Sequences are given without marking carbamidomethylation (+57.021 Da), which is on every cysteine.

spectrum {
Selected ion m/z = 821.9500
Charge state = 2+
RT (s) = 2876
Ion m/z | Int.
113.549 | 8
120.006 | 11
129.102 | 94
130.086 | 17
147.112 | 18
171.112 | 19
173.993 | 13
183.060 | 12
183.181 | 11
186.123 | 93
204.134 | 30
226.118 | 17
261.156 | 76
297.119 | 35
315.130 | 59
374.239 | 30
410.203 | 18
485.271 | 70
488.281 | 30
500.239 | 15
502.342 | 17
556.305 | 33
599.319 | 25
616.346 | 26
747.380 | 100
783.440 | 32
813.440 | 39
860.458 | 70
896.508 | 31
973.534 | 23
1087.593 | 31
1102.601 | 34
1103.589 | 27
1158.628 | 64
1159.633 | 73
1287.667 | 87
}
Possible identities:
1) GLGKEANLLMQNLNK [high, 99%]
Mods: none | Formula: C70H123N21O22S | Theoretical neutral mass: 1641.8872 Da | Precursor mass error: -1.1 ppm | Intensity explained: 85% | Bonds covered: 12 of 14 | Protein's organism: Homo sapiens | Measured neutral mass: 1641.885 Da | Order not fixed by the main ion series: G1-L2, G3-K4
Labelled peaks: y1-H2O = 129.102, y1-NH3 = 130.086, y1 = 147.112, b2 = 171.112, int GK = 186.123, y2 = 261.156, int EAN-H2O = 297.119, int EAN = 315.130, y3 = 374.239, b5 = 485.271, y4 = 488.281, b6 = 556.305, y5-NH3 = 599.319, y5 = 616.346, y6 = 747.380, b8 = 783.440, parent-NH3++ = 813.440, y7 = 860.458, b9 = 896.508, y8 = 973.534, y9 = 1087.593, y10 = 1158.628, y10 isotope = 1159.633, y11 = 1287.667

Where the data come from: The sample was taken from Homo sapiens. Protein digestion was performed with trypsin. The fragmentation method was HCD.